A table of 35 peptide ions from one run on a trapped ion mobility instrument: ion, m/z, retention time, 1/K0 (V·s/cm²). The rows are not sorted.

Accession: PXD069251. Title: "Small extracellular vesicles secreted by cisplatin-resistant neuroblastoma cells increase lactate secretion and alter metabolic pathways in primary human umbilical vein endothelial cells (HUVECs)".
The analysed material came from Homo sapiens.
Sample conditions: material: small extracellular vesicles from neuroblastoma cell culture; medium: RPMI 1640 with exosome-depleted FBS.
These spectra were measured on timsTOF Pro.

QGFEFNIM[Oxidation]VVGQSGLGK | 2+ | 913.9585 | 44.1 min | 1.111
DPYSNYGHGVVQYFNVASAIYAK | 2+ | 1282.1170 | 46.9 min | 1.312
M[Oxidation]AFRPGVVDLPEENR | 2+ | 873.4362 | 27.3 min | 1.085
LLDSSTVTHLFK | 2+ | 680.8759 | 35.4 min | 1.046
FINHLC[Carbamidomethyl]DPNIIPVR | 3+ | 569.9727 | 34.1 min | 0.907
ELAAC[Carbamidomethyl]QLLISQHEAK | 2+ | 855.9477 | 28.3 min | 1.153
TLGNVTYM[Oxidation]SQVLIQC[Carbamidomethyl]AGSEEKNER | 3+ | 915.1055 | 32.2 min | 1.115
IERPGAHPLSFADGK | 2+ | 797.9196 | 18.0 min | 1.026
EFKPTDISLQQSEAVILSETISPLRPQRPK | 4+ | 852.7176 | 46.7 min | 1.043
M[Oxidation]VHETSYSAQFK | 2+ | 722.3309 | 13.3 min | 0.998
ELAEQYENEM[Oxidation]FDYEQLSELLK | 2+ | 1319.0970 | 52.5 min | 1.316
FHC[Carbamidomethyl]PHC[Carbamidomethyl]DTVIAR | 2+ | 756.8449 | 13.2 min | 1.005
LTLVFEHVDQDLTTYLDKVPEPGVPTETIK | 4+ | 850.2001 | 52.4 min | 1.048
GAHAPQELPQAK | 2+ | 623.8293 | 11.0 min | 0.929
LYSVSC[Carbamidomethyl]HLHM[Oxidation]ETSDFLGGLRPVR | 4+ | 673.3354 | 34.0 min | 0.949
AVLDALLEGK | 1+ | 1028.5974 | 39.2 min | 1.217
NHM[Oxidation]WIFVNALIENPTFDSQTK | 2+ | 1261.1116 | 47.9 min | 1.305
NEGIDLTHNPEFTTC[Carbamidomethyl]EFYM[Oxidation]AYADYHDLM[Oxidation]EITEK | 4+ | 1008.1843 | 50.8 min | 1.086
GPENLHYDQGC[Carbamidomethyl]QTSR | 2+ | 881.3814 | 12.1 min | 1.065
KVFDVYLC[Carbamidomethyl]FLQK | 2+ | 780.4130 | 44.1 min | 1.047
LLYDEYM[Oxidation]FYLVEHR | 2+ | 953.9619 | 41.8 min | 1.173
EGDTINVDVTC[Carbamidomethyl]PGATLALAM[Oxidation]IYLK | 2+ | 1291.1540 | 56.1 min | 1.318
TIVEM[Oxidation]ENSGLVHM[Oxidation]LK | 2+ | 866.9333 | 23.5 min | 1.111
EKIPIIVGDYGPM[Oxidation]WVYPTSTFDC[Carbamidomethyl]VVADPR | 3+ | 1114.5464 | 51.6 min | 1.091
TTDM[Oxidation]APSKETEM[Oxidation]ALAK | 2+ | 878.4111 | 12.9 min | 1.116
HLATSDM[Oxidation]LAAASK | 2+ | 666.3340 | 12.6 min | 0.962
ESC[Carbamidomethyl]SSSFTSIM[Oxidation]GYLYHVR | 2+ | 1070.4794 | 38.6 min | 1.197
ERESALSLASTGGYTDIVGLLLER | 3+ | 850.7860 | 56.6 min | 0.973
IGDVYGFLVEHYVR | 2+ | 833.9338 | 43.8 min | 1.144
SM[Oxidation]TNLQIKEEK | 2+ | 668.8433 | 11.2 min | 0.995
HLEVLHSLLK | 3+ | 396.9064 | 26.0 min | 0.733
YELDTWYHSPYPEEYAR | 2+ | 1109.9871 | 36.0 min | 1.219
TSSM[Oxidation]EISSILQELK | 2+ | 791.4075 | 45.0 min | 1.061
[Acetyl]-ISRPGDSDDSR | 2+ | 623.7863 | 10.2 min | 0.915
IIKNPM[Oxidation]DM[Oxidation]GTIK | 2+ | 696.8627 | 12.1 min | 0.996